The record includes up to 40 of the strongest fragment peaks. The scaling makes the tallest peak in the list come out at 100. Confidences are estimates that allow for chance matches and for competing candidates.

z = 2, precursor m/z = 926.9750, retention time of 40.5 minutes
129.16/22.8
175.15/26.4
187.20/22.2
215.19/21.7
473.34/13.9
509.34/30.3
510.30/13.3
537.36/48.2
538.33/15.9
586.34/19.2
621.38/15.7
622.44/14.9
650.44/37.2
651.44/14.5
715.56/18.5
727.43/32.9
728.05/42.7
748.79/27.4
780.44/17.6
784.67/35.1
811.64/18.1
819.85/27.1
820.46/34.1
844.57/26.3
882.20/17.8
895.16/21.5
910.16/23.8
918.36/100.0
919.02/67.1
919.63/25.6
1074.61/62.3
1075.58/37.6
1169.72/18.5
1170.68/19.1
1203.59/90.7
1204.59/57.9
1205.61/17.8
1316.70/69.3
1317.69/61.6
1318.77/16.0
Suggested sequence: TLANHLETEEELNLAR (99%)
Modifications: none
Calculated monoisotopic mass: 1851.9327 Da
Mass error: +1.5 ppm
Intensity explained: 67%
Protein match: Centromere-associated protein E (Cenpe, Q6RT24)
Observed mass: 1851.935 Da
Order not shown by the fragments: T1-L2, T8-E9, N13-A15
Annotation:
m/z 175.15: y1
m/z 187.20: a2
m/z 215.19: b2
m/z 473.34: y4
m/z 509.34: a5
m/z 537.36: b5
m/z 538.33: b5 isotope
m/z 586.34: y5
m/z 650.44: b6
m/z 651.44: b6 isotope
m/z 715.56: y6
m/z 727.43: y12^2+
m/z 784.67: y13^2+
m/z 819.85: y14^2+
m/z 844.57: y7
m/z 918.36: precursor-18^2+
m/z 1074.61: y9
m/z 1075.58: y9 isotope
m/z 1203.59: y10
m/z 1204.59: y10 isotope
m/z 1316.70: y11
m/z 1317.69: y11 isotope

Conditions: Sample organism: Mus musculus. Sample details: strain: TX1072 female embryonic stem cell line or derived clone; material: embryonic stem cell nuclear extract; extract: anti-FLAG immunoprecipitation, on-bead digest. Proteins were proteolysed with trypsin. Instrument used: Orbitrap Fusion. Fragmentation used: HCD. Fragments were measured at unit resolution, so match them within 0.5 m/z.